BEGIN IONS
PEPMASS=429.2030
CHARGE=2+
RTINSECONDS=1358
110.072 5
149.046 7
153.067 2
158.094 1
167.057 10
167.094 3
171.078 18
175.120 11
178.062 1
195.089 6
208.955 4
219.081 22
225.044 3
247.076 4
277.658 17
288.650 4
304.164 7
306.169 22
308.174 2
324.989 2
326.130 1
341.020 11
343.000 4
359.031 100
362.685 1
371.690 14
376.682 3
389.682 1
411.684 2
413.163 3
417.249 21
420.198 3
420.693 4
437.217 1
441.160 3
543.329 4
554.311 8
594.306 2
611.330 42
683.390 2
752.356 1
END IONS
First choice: DMGHLER (confidence 0.99)
Mods: none; Elemental formula: C34H56N12O12S; Calculated mass: 856.3861 Da; Precursor mass error: +6.2 ppm; Bond coverage: 6 of 6; From protein: Myosin light chain kinase 3 (MYLK3, Q32MK0); Organism: Homo sapiens; Measured neutral mass: 856.391 Da; Order not shown by the fragments: none
Peak labels: immonium H 110.072, y1-NH3 158.094, GH-CO internal 167.094, y1 175.120, GH internal 195.089, a2 219.081, b2 247.076, y4^2+ 277.658, y2 304.164, y5^2+ 306.169, GHL internal 308.174, MGH internal 326.130, y6-H2O^2+ 362.685, y6^2+ 371.690, a4 413.163, y3 417.249, precursor-H2O^2+ 420.198, precursor-NH3^2+ 420.693, GHLE internal 437.217, b4 441.160, y4 554.311, y5-NH3 594.306, y5 611.330

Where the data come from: Taxonomy: Homo sapiens. Proteins were cut into peptides with trypsin. MS2 fragmentation method: HCD.